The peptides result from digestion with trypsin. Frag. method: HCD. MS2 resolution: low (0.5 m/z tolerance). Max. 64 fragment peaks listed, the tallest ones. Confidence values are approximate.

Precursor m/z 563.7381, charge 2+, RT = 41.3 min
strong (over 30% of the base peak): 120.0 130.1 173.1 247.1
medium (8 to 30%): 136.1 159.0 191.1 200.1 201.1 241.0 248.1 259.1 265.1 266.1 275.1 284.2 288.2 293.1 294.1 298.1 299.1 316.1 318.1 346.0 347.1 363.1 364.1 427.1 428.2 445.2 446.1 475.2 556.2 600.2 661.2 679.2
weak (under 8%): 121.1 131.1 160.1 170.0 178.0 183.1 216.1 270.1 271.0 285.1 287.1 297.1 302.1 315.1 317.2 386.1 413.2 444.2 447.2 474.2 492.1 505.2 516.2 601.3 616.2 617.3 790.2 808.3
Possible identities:
#1 EYAQWEEAT (confidence 0.99)
Mods: none
Calculated monoisotopic mass: 1125.4615 Da
Matched intensity: 38%
Observed mass: 1125.462 Da
Peptide ends: one end was not made by the enzyme
Fragment ions:
- y(1), 120.0
- Imm-Y, 136.1
- Imm-W, 159.0
- y(2)-H2O, 173.1
- y(2), 191.1
- a(2), 265.1
- b(2)-H2O, 275.1
- b(2), 293.1
- y(3)-H2O, 302.1
- b(3)-H2O, 346.0
- b(4)-H2O, 474.2
- b(4)-NH3, 475.2
- b(4), 492.1
- b(5)-NH3, 661.2
- b(6)-NH3, 790.2